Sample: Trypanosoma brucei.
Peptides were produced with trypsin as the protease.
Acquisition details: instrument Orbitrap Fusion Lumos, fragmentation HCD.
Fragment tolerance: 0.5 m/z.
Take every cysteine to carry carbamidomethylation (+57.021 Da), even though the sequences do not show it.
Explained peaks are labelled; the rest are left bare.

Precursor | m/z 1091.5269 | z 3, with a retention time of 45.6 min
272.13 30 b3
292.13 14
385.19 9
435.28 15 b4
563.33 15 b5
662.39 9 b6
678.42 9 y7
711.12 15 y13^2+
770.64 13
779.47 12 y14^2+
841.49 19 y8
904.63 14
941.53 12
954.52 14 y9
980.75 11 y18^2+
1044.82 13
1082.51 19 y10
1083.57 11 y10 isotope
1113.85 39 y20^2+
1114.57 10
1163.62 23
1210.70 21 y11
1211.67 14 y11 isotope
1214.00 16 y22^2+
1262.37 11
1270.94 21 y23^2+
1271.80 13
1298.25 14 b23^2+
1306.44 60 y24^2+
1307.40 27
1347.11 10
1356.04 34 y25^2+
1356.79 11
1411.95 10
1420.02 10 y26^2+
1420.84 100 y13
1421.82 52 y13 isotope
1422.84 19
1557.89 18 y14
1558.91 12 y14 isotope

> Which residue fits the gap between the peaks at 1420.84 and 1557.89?
The match is histidine (H): gap 137.05, residue mass 137.06.

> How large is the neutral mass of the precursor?
Applying (m/z − 1.00728) × 3 yields 3271.559 Da.

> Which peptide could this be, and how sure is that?
AAEYQVANTVHESESVHPIQQLYNSGGTSR
Estimated confidence: high